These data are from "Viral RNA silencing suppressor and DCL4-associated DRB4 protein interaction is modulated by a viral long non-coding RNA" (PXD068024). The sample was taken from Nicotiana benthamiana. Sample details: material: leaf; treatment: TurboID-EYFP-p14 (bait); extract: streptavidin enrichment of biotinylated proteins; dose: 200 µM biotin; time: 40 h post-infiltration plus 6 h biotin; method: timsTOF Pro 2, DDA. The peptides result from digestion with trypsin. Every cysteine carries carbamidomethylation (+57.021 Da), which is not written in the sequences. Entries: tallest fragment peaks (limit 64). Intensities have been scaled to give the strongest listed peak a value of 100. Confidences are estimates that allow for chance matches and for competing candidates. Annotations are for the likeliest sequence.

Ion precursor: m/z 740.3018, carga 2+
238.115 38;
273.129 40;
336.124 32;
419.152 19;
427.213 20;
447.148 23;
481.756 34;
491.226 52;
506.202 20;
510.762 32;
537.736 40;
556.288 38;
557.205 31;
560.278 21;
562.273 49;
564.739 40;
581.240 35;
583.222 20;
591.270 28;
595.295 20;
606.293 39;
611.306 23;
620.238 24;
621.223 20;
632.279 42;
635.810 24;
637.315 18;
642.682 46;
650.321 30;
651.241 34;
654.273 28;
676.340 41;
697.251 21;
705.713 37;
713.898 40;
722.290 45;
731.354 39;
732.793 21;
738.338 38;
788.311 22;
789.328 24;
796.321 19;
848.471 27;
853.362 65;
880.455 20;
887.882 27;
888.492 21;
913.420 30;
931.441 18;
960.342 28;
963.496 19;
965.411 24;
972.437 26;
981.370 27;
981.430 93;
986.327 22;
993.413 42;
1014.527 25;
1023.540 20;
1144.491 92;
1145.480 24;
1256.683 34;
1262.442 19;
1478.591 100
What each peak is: y5 = 591.27 | y6 = 738.34 | y7 = 853.36 | y8 = 981.43 | y8²⁺ = 491.23 | y9 = 1144.49 | y10²⁺ = 654.27 | b3 = 336.12
Sequences that fit:
#1 N[Deamidated]GYYQDFNQDSK 0.95
Intensity explained: 20%
Bonds covered: 6 of 11